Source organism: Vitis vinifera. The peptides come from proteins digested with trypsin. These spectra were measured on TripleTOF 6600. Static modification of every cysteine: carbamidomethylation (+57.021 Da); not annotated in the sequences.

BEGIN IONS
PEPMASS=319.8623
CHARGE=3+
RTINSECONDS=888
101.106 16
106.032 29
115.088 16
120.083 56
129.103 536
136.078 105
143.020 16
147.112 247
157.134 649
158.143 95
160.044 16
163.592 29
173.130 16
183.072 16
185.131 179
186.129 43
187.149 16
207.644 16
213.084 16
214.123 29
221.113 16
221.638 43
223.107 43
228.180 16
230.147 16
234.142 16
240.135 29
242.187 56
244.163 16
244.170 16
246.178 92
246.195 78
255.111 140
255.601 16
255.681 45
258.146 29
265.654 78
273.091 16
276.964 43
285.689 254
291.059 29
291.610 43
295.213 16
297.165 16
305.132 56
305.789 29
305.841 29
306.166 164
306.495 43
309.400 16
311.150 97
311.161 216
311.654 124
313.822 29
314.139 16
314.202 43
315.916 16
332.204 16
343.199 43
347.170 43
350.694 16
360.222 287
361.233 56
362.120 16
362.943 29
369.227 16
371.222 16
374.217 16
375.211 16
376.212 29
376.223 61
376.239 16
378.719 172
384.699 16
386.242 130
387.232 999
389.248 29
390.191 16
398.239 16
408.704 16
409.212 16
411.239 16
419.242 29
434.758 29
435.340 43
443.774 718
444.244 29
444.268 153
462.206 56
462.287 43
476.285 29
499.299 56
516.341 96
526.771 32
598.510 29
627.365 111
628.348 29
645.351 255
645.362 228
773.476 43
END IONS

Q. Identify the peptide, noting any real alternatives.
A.
1. AIKEGVNVK - 99%

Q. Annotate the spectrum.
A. 101.11 [immonium K], 129.10 [y1-18], 147.11 [y1], 157.13 [a2], 185.13 [b2], 186.13 [internal VN-28], 214.12 [internal VN], 221.64 [b4^2+], 230.15 [y4^2+], 240.14 [internal KE-18], 242.19 [internal IK], 246.18 [y2], 258.15 [internal KE], 295.21 [b3-18], 343.20 [y3-17], 360.22 [y3], 378.72 [y7-17^2+], 387.23 [y7^2+], 434.76 [y8-18^2+], 443.77 [y8^2+], 444.27 [y8^2+ iso1], 499.30 [b5], 627.37 [y6-18], 628.35 [y6-17], 645.35 [y6], 773.48 [y7]

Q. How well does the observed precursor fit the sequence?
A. Calculated m/z 319.8624 implies an error of -0.4 ppm.

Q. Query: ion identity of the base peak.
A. The signal at m/z 387.232 corresponds to y7^2+, namely the last 7 residues (KEGVNVK), charge 2+.

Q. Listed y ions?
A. y1, y2, y3, y4, y6, y7 and y8.

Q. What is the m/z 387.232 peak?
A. The signal at m/z 387.232 is annotated y7^2+: the last 7 residues (KEGVNVK), charge 2+.